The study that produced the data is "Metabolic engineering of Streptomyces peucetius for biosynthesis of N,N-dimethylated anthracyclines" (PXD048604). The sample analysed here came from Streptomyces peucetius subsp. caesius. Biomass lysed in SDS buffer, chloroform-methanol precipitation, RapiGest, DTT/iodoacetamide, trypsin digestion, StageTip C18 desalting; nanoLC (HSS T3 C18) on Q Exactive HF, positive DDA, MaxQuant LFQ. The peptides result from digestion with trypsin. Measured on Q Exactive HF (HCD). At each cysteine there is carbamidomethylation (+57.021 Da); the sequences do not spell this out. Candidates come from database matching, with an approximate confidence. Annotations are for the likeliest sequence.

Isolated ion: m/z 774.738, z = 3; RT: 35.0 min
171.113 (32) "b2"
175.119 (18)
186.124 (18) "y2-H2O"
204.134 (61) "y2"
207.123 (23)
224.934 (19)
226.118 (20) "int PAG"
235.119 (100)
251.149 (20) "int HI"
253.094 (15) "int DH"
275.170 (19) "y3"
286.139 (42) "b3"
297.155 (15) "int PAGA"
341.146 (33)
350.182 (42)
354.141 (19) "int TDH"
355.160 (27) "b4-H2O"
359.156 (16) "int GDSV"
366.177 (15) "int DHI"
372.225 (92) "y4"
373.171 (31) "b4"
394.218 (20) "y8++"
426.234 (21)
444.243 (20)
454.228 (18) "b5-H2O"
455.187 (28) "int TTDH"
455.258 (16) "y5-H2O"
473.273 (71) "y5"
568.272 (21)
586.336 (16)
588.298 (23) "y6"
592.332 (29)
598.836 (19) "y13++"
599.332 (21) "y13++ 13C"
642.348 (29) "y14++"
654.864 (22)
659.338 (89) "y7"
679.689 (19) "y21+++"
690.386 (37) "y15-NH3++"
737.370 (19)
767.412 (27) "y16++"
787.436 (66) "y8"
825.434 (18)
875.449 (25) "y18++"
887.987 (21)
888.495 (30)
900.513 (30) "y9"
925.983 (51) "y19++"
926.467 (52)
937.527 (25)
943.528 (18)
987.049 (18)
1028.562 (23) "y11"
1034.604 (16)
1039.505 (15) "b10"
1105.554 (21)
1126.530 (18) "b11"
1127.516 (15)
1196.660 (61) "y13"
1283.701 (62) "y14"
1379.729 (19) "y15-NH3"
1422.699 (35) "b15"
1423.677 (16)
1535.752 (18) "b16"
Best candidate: LGDSVTTDHISPAGAIKADTPAGK - 99%
PTMs: none | Molecular formula: C99H164N28O36 | Matched intensity: 67% | Cleavages seen: 17 of 23 | From protein: Aconitate hydratase (acnA, A0ABY6IE04) | Residues: 685-708 | Observed mass: 2321.192 Da | Stretches of unproven order: L1-G2, T7-D8, H9-I10, P12-A13, G14-A15, G23-K24